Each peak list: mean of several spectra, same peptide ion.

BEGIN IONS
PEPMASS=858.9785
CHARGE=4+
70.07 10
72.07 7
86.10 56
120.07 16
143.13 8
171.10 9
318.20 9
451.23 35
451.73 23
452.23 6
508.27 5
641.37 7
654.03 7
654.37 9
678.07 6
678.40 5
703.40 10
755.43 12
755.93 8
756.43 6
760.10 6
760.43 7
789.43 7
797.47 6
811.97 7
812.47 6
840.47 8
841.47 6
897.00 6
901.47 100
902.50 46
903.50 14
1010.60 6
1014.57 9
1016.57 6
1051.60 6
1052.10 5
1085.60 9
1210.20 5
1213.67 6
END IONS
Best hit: GIFPPQLEKPTMAVIGLVQSLGAAIPTTDLQAR (confidence 90%)
Elemental formula: C155H258N40O45S; Matched intensity: 68%; Bond coverage: 9 of 32; Protein: Flavin-containing monooxygenase 3 (Fmo3, Q9EQ76); Protein positions: 355-387; Order taken from the database: G1-I2, P4-V14, I15-G16, L17-L21, G22-A23, P26-T27, T28-R33
Assignments:
70.07	immonium P
72.07	immonium V
86.10	immonium L/I
120.07	immonium F
143.13	a2
171.10	b2
318.20	b3
451.23	y8++
703.40	y6
755.43	b14++
840.47	b16++
901.47	y8
902.50	y8 isotope
1014.57	y9
1085.60	y10
1210.20	b24++
1213.67	y12

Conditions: The sample originates from Rattus norvegicus. Fragmentation used: CID. Low-resolution MS/MS; allow 0.5 m/z on fragment masses.